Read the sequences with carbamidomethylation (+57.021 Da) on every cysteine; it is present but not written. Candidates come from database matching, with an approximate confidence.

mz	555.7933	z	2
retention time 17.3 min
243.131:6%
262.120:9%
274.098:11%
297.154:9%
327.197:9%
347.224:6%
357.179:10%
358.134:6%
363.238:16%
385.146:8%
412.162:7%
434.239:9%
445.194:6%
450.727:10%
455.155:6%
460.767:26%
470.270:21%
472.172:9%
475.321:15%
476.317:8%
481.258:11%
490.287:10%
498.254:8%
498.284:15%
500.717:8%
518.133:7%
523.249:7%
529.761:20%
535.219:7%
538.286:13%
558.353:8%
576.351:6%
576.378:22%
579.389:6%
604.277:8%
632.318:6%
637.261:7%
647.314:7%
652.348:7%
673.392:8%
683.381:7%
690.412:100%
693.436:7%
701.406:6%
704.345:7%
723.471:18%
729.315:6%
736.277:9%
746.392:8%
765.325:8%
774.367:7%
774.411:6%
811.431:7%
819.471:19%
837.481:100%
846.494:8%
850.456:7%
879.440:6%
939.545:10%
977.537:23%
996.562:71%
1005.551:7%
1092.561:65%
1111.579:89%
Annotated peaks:
475.321  y4
576.378  y5
690.412  y6
837.481  y7
498.284  y9++
274.098  b3
535.219  b5
558.353  y5-H2O
673.392  y6-NH3
819.471  y7-H2O
460.767  y8-H2O++
977.537  y9-H2O
Likeliest peptide: DGTFNTLSKK, 0.99
Modifications: none; Formula: C48H79N13O17; Calculated monoisotopic mass: 1109.5717 Da; Error: +0.3 ppm; Bonds covered: 5 of 9; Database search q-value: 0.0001; Source protein: Small ribosomal subunit protein uS2 (rpsB, A5FJG9); Organism: Flavobacterium johnsoniae; Observed mass: 1109.572 Da; Residues the ladder does not order: G2-T3, L7-K10

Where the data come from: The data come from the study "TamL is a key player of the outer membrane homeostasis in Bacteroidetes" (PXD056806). Sample from Flavobacterium johnsoniae. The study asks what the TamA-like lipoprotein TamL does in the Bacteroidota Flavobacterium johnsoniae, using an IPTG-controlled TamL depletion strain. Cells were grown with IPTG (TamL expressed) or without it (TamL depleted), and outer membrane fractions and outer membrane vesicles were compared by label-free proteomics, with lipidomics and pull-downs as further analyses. Sample conditions: medium: CYE medium. Cleaved with trypsin. MS instrument: timsTOF Pro.